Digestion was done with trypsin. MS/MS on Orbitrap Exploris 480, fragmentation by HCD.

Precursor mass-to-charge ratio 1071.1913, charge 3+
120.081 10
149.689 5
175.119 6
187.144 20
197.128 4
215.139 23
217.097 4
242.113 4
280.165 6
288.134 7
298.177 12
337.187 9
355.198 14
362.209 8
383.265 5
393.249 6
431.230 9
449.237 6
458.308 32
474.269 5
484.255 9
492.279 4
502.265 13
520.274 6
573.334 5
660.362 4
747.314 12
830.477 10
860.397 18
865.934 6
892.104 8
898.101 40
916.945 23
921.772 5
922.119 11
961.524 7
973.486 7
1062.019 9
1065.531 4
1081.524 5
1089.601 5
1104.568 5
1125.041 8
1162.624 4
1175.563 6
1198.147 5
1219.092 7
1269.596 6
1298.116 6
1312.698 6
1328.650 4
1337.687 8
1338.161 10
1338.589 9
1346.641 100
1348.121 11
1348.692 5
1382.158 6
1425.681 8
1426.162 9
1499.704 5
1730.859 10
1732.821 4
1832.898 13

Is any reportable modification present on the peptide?
Yes, as follows: deamidation on N26.

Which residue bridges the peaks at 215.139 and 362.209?
gap=147.070; residue=phenylalanine (F); residue mass=147.068

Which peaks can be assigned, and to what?
y1+ 175.119
y4+ 458.308
y5+ 573.334
y6+ 660.362
y8+ 830.477
y9+ 961.524
y10+ 1089.601
y16+ 1832.898
y16++ 916.945
y17++ 973.486
y19++ 1081.524
y20++ 1125.041
y21++ 1175.563
y22++ 1219.092
y23++ 1269.596
y24++ 1298.116
y25++ 1346.641
y26++ 1382.158
y27++ 1425.681
b2+ 215.139
b3+ 362.209
b4+ 449.237
b5+ 520.274
b2-H2O+ 197.128
b4-H2O+ 431.230
b5-H2O+ 502.265
a2+ 187.144
a5+ 492.279
Imm-F 120.081

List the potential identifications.
- TLFSAPGTSTSSEIPMEEQEKMGLSN[Deamidated]GLIR (confidence 0.99)